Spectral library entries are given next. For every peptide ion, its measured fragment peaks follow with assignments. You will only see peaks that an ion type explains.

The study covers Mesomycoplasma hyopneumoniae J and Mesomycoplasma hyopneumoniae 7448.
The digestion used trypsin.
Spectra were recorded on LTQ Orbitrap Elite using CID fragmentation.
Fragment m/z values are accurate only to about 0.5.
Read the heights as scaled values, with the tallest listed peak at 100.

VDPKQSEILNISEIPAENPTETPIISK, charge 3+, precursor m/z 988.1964
557.4 14 y5
563.0 6 b10 2+
619.7 10 b11 2+
658.5 13 y6
690.1 6 y13-H2O 2+
699.1 75 y13 2+
727.7 16 b13 2+
755.7 11 y14 2+
775.4 10 b14-H2O 2+ or b14-NH3 2+
783.9 22 b14 2+
784.5 15 b7
787.6 6 y7
897.6 6 b8
917.1 44 y25 3+
967.8 7 y9-H2O
1099.8 22 y10
1124.8 7 b10
1204.0 7 b22 2+
1228.8 7 y11
1237.8 8 b11
1238.8 5 b11 isotope
1299.9 8 y12 or b24-H2O 2+
1365.5 6 b25 2+
1396.8 100 y13
1397.9 39 y13 isotope
1453.9 6 b13
1567.0 22 b14
1568.0 14 b14 isotope
Estimated probability: 99%